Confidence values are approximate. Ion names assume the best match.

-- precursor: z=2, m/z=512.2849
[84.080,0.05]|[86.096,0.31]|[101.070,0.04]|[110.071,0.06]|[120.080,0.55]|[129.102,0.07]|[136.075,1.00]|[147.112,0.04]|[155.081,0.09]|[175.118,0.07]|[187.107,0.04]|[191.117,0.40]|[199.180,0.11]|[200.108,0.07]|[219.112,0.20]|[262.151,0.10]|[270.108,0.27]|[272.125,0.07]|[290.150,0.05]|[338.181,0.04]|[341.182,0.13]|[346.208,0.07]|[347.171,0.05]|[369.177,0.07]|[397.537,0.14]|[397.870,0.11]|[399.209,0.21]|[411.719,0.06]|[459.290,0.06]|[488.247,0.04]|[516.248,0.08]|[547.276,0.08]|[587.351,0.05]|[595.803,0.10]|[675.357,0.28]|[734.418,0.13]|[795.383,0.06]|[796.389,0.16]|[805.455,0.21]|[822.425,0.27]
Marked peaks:
| m/z | ion |
|---|---|
| 84.080 | immonium K-NH3 |
| 86.096 | immonium L/I |
| 101.070 | immonium Q |
| 120.080 | immonium F |
| 129.102 | y1-H2O |
| 147.112 | y1 |
| 191.117 | a2 |
| 219.112 | b2 |
| 290.150 | b3 |
| 346.208 | y3 |
| 347.171 | internal AFQ |
| 459.290 | y4 |
| 587.351 | y5 |
| 734.418 | y6 |
| 805.455 | y7 |
Ranked matches: {"AFAFQLAQK": 0.99}
Molecular formula: C49H74N12O12
Monoisotopic mass: 1022.5549 Da
Precursor error: +0.3 ppm
Bond coverage: 6 of 8
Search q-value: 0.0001
Precursor neutral mass: 1022.555 Da
Order not shown by the fragments: A1-F2, A7-Q8

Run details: Sample: Arabidopsis thaliana. Conditions of this sample: material: seedlings; time: 1 week old; genotype: wild type; treatment: GFP-Trap pull-down; extract: GFP-Trap immunoprecipitate, on-bead digest. Digestion protease: trypsin. The mass spectrometer used was Orbitrap Eclipse, with HCD as the fragmentation method.